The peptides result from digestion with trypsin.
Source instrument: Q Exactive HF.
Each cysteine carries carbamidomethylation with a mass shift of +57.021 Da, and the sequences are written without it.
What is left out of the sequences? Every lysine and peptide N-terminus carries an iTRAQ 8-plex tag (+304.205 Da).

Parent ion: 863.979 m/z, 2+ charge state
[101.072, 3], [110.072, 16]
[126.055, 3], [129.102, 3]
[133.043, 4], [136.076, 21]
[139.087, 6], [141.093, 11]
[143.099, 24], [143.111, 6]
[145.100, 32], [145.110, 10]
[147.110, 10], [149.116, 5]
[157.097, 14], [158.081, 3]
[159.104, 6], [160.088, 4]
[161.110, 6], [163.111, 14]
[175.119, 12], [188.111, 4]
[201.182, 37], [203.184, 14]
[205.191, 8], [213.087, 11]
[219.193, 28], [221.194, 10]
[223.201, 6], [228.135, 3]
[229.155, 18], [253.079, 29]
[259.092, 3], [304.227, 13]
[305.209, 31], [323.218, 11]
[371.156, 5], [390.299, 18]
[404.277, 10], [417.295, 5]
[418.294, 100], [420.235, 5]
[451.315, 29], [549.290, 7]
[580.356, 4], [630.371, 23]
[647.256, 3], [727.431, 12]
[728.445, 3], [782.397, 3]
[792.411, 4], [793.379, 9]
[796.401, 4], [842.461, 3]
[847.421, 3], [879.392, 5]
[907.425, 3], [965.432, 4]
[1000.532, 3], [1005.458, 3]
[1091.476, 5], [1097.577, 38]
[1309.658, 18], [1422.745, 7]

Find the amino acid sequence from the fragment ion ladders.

With m/z 863.979 and charge 2+, the precursor has a neutral mass of 1725.943 Da.

y ions read from the C-terminal end; the starting point is water plus a proton (19.018):
y1 451.315: +432.297 = K(+304.21)
y2 580.356: +129.041 = E
y4 842.461: +262.105 = a gap that could be D + F
y 1097.577: +255.116 = a stretch that the mass alone does not identify
y 1309.658: +212.081 = a gap that could be D + P
Mass difference, last y ion to MH+: 417.29 = L/I with the terminal +304.21

The b series goes from the N-terminus, and its starting value is a proton (1.007):
b1 418.294: +417.287 = L/I with the terminal +304.21
b3 630.371: +212.077 = a gap that could be D + P
b4 727.431: +97.060 = P
b 1000.532: +273.101 = a gap that could be C(+57.02) + L/I, or S + W
MH+ - H2O - last b ion: 708.41 = a stretch that the mass alone does not identify

Given the precursor mass, the b ion at 727.431 and the y ion at 842.461 break bonds that are 158.07 apart: a gap that could be A + S, or G + T
Given the precursor mass, the b ion at 1000.532 and the y ion at 842.461 break bonds that are 115.03 apart: D
Given the precursor mass, the b ion at 1000.532 and the y ion at 580.356 break bonds that are 147.07 apart: F

What the steps support is L[212.077 Da]P[158.07 Da]DFEK; they leave the rest open. Read L as L or I.

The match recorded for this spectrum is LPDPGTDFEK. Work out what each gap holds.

- PD: calculated 212.080, observed 212.077
- GT: calculated 158.069, observed 158.07
Total: 1725.940 Da calculated, 1725.943 Da from the precursor.

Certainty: firm
Annotation: y1 451.315, y2 580.356, y4 842.461, y7 1097.577, y7^2 549.290, y9 1309.658, b1 418.294, b3 630.371, b4 727.431, b7 1000.532, a1 390.299, internal-DPGT 371.156, tag ion 305.209